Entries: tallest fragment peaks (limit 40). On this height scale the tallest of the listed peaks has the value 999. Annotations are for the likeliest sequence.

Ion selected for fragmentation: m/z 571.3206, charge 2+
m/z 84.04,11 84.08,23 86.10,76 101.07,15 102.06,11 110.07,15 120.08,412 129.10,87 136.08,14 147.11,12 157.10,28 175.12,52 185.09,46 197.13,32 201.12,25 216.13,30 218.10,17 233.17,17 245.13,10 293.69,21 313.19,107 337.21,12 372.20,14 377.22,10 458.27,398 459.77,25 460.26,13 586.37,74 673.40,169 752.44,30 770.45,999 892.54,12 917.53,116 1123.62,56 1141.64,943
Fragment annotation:
175.12	y_1 +R
458.27	y_4 +PVS
586.37	y_5 +K
293.69	y_5^2
673.40	y_6 +S
337.21	y_6^2
770.45	y_7 +P
917.53	y_8 +F
372.20	b_3 +(pyro)-QIF
245.13	y_2-17
752.44	y_7-18
84.04	a_1
197.13	a_2
1141.64	prec
157.10	internal PS-28
185.09	internal PS
216.13	internal SK
313.19	internal PSK
460.26	internal FPSK
84.08	Imm-K-17
86.10	Imm-L/I
101.07	Imm-Q
120.08	Imm-F
Proposed peptide: (pyro)-QIFPSKPVSR
Assignment confidence: 99%
PTMs: cyclisation to pyroglutamate on the N-terminus | Matched intensity: 92% | Backbone bonds with an ion: 6 of 9 | Protein match: Protein cereblon (CRBN, Q96SW2) | Precursor neutral mass: 1140.627 Da

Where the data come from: This one is from Homo sapiens. Sample conditions: extract: MHC class I immunoprecipitated peptides. The peptides were measured without protease digestion. The experiment used orbitrap as its mass spectrometer.